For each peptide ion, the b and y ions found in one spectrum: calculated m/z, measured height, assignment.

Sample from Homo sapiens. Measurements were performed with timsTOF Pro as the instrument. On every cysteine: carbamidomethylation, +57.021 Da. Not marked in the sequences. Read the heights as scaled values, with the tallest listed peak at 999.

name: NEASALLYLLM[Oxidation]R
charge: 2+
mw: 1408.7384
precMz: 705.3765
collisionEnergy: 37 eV
mz_values: [244.093, 315.130, 322.154, 402.162, 435.238, 473.199, 548.323, 586.283, 699.367, 711.386, 824.470, 937.554, 1008.591, 1095.623, 1166.660]
intensity_values: [999, 811, 363, 739, 487, 253, 389, 78, 65, 661, 500, 272, 136, 227, 65]
annotation: ["b2", "b3", "y2", "b4", "y3", "b5", "y4", "b6", "b7", "y5", "y6", "y7", "y8", "y9", "y10"]

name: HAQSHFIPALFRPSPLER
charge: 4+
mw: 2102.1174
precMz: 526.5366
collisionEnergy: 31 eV
mz_values: [209.103, 281.130, 304.162, 349.695, 354.664, 411.206, 417.246, 424.194, 427.746, 501.280, 514.298, 557.822, 561.253, 593.341, 601.330, 641.867, 698.383, 698.409, 708.321, 771.943, 821.405, 840.473, 854.484]
intensity_values: [251, 95, 34, 172, 267, 190, 43, 141, 233, 325, 218, 196, 610, 230, 178, 999, 227, 230, 132, 205, 34, 123, 101]
annotation: ["b2", "b5++", "y2", "y6++", "b6++", "b7++", "y3", "b4", "y7++", "y8++", "y4", "y9++", "b5", "y10++", "y5", "y11++", "y6", "y12++", "b6", "y13++", "b7", "y14++", "y7"]

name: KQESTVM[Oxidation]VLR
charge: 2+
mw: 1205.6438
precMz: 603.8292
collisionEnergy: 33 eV
mz_values: [257.161, 386.203, 387.271, 534.307, 633.375, 673.352, 734.423, 820.387, 821.455, 919.455, 950.498, 1078.556]
intensity_values: [374, 353, 380, 340, 999, 387, 428, 95, 306, 75, 557, 285]
annotation: ["b2", "b3", "y3", "y4", "y5", "b6", "y6", "b7", "y7", "b8", "y8", "y9"]

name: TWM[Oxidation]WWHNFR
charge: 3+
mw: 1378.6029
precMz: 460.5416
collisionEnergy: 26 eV
mz_values: [287.148, 322.187, 380.188, 436.230, 473.228, 546.745, 573.289, 603.253, 759.369, 945.448, 1092.483]
intensity_values: [137, 86, 200, 462, 248, 179, 999, 69, 304, 146, 125]
annotation: ["y4++", "y2", "y5++", "y3", "y6++", "y7++", "y4", "b8++", "y5", "y6", "y7"]

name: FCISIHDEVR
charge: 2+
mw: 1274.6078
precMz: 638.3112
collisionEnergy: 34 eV
mz_values: [308.106, 403.230, 421.190, 508.222, 518.257, 621.307, 655.316, 758.365, 768.400, 855.432, 968.516, 1101.503, 1128.547]
intensity_values: [854, 754, 91, 100, 718, 854, 999, 245, 418, 472, 454, 300, 518]
annotation: ["b2", "y3", "b3", "b4", "y4", "b5", "y5", "b6", "y6", "y7", "y8", "b9", "y9"]

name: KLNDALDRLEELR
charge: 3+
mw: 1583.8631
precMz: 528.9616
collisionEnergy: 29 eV
mz_values: [209.126, 288.203, 408.240, 417.246, 463.756, 465.754, 471.256, 522.296, 546.288, 557.814, 584.820, 615.328, 649.341, 659.372, 672.349, 728.891, 930.500]
intensity_values: [223, 390, 450, 227, 197, 182, 91, 238, 333, 288, 227, 564, 382, 189, 999, 647, 155]
annotation: ["y3++", "y2", "y6++", "y3", "b8++", "y7++", "b4", "y8++", "y4", "y9++", "b10++", "y10++", "b11++", "y5", "y11++", "y12++", "y7"]

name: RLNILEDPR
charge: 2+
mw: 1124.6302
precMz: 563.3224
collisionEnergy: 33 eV
mz_values: [272.172, 384.235, 497.319, 739.446, 854.473, 856.452]
intensity_values: [999, 201, 201, 206, 762, 51]
annotation: ["y2", "b3", "b4", "b6", "b7", "y7"]

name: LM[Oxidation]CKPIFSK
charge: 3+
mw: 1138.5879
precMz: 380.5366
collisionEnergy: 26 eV
mz_values: [234.145, 261.127, 380.198, 381.213, 421.157, 440.241, 494.297, 513.759, 591.350, 646.305, 719.445, 879.476]
intensity_values: [292, 630, 423, 853, 430, 999, 361, 645, 730, 415, 522, 361]
annotation: ["y2", "b2", "b6++", "y3", "b3", "y7++", "y4", "y8++", "y5", "b5", "y6", "y7"]

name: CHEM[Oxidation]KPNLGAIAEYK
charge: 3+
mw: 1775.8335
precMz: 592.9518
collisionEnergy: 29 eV
mz_values: [298.097, 310.176, 427.139, 439.219, 457.186, 510.256, 542.239, 574.175, 577.758, 623.340, 634.300, 734.340, 751.398, 864.483, 1075.578]
intensity_values: [709, 999, 939, 282, 658, 316, 478, 120, 538, 393, 598, 120, 376, 743, 589]
annotation: ["b2", "y2", "b3", "y3", "b7++", "y4", "b9++", "b4", "b10++", "y5", "b11++", "b13++", "y7", "y8", "y10"]

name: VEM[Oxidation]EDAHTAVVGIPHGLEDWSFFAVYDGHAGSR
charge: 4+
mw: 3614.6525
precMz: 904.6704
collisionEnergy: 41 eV
mz_values: [229.118, 292.649, 319.172, 390.210, 431.694, 481.228, 505.196, 516.747, 527.268, 584.290, 590.281, 599.774, 628.285, 663.815, 691.260, 699.317, 828.319, 862.380, 886.935, 922.405, 961.449, 978.947, 1000.404, 1007.458, 1008.970, 1032.486, 1099.472, 1102.010, 1124.514, 1145.526, 1179.554, 1198.541, 1209.567, 1255.562, 1259.101, 1292.594, 1328.113, 1368.646, 1377.647, 1394.677]
intensity_values: [548, 644, 363, 999, 599, 666, 96, 466, 518, 555, 414, 614, 207, 562, 385, 703, 81, 303, 533, 400, 481, 540, 215, 407, 474, 481, 326, 599, 562, 511, 659, 355, 348, 429, 599, 437, 170, 518, 259, 363]
annotation: ["b2", "y6++", "y3", "y4", "y8++", "y9++", "b4", "y10++", "y5", "y6", "y11++", "b11++", "b12++", "y12++", "b6", "y7", "b7", "y8", "b17++", "y16++", "y9", "y17++", "b9", "y18++", "b19++", "y10", "b10", "b20++", "y20++", "b21++", "y11", "b11", "y22++", "b12", "y23++", "b23++", "b24++", "b13", "b25++", "y26++"]

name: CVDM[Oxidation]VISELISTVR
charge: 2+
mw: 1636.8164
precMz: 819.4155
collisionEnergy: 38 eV
mz_values: [274.187, 375.133, 375.235, 462.267, 522.169, 575.351, 621.237, 688.435, 734.321, 817.478, 904.510, 950.396, 1017.594, 1116.662, 1378.725]
intensity_values: [356, 319, 197, 487, 377, 127, 250, 364, 172, 184, 999, 176, 176, 233, 106]
annotation: ["y2", "b3", "y3", "y4", "b4", "y5", "b5", "y6", "b6", "y7", "y8", "b8", "y9", "y10", "y12"]